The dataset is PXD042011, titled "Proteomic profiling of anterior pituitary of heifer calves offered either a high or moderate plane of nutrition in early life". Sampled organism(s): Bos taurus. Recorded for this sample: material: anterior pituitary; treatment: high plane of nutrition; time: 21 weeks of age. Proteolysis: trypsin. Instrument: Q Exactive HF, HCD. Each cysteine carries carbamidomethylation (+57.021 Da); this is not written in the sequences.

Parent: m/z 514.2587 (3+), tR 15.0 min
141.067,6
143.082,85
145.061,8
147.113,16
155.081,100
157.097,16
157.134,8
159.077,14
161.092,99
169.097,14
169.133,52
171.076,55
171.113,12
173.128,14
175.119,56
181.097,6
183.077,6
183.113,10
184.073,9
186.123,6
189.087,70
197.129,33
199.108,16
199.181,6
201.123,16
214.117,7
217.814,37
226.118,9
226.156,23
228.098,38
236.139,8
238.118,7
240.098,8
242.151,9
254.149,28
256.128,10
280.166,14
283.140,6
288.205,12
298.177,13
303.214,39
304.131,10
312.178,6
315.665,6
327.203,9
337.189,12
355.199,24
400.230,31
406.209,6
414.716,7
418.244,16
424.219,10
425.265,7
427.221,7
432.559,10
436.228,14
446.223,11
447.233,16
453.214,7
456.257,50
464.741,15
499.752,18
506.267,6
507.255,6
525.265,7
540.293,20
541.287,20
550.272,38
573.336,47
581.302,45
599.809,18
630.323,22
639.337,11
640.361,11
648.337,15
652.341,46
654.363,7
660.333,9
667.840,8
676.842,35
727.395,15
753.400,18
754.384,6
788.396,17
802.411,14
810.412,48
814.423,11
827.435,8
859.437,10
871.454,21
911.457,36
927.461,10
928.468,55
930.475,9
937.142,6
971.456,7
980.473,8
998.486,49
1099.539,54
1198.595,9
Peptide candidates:
1. STGPVTSTGTAYDRK (0.99)
Modifications: none | Calculated mass: 1539.7529 Da | Precursor mass error: +0.9 ppm | Cleavages seen: 13 of 14 | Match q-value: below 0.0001 | From protein: Claudin-3 (CLDN3, Q765N9) | Location: 202-216 | Protein's organism: Bos taurus | Order taken from the database: S1-T2
Peak assignments: y1 147.113 | y2 303.214 | y3 418.244 | y4 581.302 | y5 652.341 | y6 753.400 | y7 810.412 | y8 911.457 | y9 998.486 | y9 2+ 499.752 | y10 1099.539 | y10 2+ 550.272 | y11 1198.595 | y11 2+ 599.809 | y12 2+ 648.337 | y12 3+ 432.559 | y13 2+ 676.842 | b2 189.087 | y3-H2O 400.230 | y8-H2O 2+ 447.233 | y9-H2O 980.473 | y12-H2O 2+ 639.337 | y13-H2O 2+ 667.840 | b2-H2O 171.076 | b3-H2O 228.098 | b5-H2O 424.219 | b6-H2O 525.265 | a2 161.092 | internal TG-H2O 141.067 | internal GP 155.081 | internal TG 159.077 | internal PV-CO 169.133 | internal VT-CO 173.128 | internal VT-H2O 183.113 | internal PV 197.129 | internal VT 201.123 | internal TGP-H2O 238.118 | internal GPV 254.149 | internal TGP 256.128 | internal PVT-H2O 280.166 | internal PVT 298.177 | internal TGPV 355.199